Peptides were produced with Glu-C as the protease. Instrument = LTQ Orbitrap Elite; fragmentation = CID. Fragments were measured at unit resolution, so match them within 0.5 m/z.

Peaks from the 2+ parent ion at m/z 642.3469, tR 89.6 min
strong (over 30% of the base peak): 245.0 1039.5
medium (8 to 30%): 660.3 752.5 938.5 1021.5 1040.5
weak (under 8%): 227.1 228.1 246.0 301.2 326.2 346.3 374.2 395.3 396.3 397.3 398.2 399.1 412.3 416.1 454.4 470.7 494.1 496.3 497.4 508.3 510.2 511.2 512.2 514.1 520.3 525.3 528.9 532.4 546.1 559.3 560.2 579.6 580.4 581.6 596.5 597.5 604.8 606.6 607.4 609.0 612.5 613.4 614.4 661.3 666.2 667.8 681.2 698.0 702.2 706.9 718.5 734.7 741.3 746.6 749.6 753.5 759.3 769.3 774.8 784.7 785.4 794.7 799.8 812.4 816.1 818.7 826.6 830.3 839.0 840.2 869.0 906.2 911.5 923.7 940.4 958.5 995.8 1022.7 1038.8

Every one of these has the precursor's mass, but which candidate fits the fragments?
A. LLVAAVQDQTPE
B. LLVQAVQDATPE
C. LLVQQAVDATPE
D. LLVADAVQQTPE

Answer: B (LLVQAVQDATPE).

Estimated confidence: very high
Peaks accounted for: 245.0 -> y2; 346.3 -> y3; 454.4 -> b4; 508.3 -> b5-NH3; 514.1 -> y5-H2O; 525.3 -> b5; 607.4 -> b6-NH3; 660.3 -> y6; 661.3 -> y6 isotope; 741.3 -> y7-H2O; 752.5 -> b7; 753.5 -> b7 isotope; 759.3 -> y7; 812.4 -> y8-H2O; 938.5 -> b9; 940.4 -> y9-H2O; 958.5 -> y9; 1021.5 -> b10-H2O; 1022.7 -> b10-H2O isotope; 1039.5 -> b10